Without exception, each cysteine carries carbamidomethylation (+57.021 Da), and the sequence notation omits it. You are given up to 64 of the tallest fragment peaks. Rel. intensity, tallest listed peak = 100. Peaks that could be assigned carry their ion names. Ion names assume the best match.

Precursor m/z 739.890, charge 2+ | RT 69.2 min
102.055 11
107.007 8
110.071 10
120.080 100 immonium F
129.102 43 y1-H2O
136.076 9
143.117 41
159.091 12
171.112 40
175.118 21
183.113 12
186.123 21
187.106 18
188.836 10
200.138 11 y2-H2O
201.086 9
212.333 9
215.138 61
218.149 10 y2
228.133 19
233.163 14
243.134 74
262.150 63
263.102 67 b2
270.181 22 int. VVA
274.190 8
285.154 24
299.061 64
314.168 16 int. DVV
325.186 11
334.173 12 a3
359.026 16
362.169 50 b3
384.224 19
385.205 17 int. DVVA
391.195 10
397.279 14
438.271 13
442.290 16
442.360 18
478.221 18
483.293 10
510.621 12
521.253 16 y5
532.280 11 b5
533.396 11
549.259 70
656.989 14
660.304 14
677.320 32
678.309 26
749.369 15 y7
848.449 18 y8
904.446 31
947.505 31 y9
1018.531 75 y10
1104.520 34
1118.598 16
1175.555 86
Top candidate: FDVVAVVDLSTDAK (prob. 0.99)
Modified residues: none | Formula: C66H107N15O23 | Calculated monoisotopic mass: 1477.7664 Da | Bond coverage: 8 of 13 | Protein: Glyceraldehyde-3-phosphate dehydrogenase (HMPREF9195_01187, A0AA87NQA6) | Residues: 30-43 | Observed mass: 1477.765 Da | Order taken from the database: F1-D2, D8-L9, S10-D12, A13-K14

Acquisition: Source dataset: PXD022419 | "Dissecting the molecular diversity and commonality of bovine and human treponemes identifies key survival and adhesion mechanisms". Conditions of this sample: material: cell pellet. Digest: trypsin. Source instrument: Q Exactive.